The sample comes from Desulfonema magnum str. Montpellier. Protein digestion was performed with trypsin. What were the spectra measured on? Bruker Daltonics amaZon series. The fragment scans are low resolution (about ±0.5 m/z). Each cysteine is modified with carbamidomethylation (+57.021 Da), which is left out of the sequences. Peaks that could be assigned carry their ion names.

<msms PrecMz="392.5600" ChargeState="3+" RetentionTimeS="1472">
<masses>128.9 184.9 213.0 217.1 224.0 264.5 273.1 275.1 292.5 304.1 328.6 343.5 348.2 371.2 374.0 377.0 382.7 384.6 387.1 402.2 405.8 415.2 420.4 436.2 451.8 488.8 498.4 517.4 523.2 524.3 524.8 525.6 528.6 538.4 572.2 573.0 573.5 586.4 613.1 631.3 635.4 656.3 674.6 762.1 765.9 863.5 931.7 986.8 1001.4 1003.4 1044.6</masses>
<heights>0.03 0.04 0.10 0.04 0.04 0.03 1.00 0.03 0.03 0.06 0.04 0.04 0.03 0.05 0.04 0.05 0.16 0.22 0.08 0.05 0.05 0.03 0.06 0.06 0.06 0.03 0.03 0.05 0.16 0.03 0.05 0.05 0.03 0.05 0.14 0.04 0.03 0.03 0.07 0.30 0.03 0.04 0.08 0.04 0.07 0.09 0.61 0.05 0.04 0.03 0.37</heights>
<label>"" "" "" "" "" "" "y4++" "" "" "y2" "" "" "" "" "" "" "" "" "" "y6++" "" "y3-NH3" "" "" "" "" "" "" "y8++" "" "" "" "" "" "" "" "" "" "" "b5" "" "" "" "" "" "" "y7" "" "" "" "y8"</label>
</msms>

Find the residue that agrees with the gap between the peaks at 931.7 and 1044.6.
Observed 112.9, residue mass 113.1, matched to leucine or isoleucine (L/I).

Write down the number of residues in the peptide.
Residue count: 9.

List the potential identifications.
MLKEEIKER
How sure: 0.99